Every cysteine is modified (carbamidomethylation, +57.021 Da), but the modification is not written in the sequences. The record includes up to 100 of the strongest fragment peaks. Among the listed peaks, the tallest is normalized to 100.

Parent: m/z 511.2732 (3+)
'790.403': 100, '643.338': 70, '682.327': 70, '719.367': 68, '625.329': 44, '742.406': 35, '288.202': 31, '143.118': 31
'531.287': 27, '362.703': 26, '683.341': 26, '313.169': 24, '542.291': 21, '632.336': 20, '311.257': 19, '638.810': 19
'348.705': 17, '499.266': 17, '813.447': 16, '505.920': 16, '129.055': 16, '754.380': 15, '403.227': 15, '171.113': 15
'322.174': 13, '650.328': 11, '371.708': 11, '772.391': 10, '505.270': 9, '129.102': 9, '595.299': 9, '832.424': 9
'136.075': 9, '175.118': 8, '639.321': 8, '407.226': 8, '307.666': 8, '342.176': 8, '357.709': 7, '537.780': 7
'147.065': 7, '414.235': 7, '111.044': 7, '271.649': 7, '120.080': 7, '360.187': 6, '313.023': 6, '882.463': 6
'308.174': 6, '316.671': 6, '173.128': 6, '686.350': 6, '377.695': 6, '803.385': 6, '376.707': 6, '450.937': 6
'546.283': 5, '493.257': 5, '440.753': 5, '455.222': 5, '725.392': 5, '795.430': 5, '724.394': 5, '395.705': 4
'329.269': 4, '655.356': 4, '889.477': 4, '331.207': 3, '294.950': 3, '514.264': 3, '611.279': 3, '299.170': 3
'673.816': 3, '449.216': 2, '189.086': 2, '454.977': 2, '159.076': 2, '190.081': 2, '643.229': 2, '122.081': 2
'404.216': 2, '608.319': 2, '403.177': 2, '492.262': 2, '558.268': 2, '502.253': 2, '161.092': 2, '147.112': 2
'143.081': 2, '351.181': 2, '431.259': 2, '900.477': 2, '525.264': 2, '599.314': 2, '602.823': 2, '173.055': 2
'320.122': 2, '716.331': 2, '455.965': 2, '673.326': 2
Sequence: KGEVQTVASTQDLR, confident, 99%
PTMs: none
Share of listed intensity explained: 60%
Bonds covered: 10 of 13
From protein: Zinc finger and BTB domain-containing protein 11 (ZBTB11, O95625)
Protein positions: 321-334
Peak assignments: int. VA-CO at 143.118; int. AS at 159.076; int. ST-CO at 161.092; int. VA at 171.113; y1 at 175.118; int. ST at 189.086; b5^2+ at 271.649; y2 at 288.202; y5-H2O^2+ at 307.666; b6-H2O^2+ at 313.169; y5^2+ at 316.671; b6^2+ at 322.174; y6-H2O^2+ at 351.181; y6^2+ at 360.187; b7-H2O^2+ at 362.703; b7^2+ at 371.708; y7^2+ at 395.705; y3 at 403.227; b8^2+ at 407.226; b4 at 414.235; b10-H2O^2+ at 492.262; parent-H2O^3+ at 505.270; y4-NH3 at 514.264; b5-NH3 at 525.264; y4 at 531.287; b5 at 542.291; b6-H2O at 625.329; y5 at 632.336; b6 at 643.338; y6 at 719.367; b7-H2O at 724.394; b7 at 742.406; y7-H2O at 772.391; y7 at 790.403; b8-H2O at 795.430; b8 at 813.447; b9-H2O at 882.463; y8 at 889.477; b9 at 900.477

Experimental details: Sample organism: Homo sapiens. The proteins underwent trypsin digestion. Fragmentation was done with HCD.